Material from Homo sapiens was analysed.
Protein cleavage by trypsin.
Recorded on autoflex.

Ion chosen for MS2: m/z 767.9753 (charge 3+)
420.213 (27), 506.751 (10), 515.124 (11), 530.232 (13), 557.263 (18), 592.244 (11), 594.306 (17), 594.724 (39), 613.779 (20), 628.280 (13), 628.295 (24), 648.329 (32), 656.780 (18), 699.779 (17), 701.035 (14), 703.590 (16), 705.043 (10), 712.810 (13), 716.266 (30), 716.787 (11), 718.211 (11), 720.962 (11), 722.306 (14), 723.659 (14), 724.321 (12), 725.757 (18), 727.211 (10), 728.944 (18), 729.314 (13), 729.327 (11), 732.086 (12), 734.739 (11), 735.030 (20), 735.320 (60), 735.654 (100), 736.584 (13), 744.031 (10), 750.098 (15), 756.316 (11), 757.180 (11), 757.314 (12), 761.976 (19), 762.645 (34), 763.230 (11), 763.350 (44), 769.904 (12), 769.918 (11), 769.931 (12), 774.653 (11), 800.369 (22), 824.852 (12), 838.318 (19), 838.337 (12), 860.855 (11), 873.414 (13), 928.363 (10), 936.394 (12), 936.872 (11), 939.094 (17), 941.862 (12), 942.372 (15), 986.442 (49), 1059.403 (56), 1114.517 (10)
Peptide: KSPDEATAADQES[Phospho]EDDLSASR [99%]
Mods: phosphorylation on S13 | Elemental formula: C87H141N26O45P | Precursor mass error: -10.5 ppm | Cleavages seen: 11 of 20 | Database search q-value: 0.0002 | Source protein: FERM, ARHGEF and pleckstrin domain-containing protein 1 (FARP1, Q9Y4F1) | Observed mass: 2300.904 Da | Termini: one end was not made by the enzyme
Ion assignments: 420.21: y4 | 557.26: b5 | 594.72: y10++ | 628.30: b6 | 648.33: y6 | 656.78: b13-H3PO4++ | 716.27: y12++ | 729.33: b7 | 735.32: precursor-H3PO4+++ | 735.65: precursor-H3PO4+++ isotope | 761.98: precursor-H2O+++ | 763.35: y7 | 800.37: b8 | 936.39: b18-H3PO4++ | 941.86: b17++ | 986.44: b10 | 1059.40: y9 | 1114.52: b11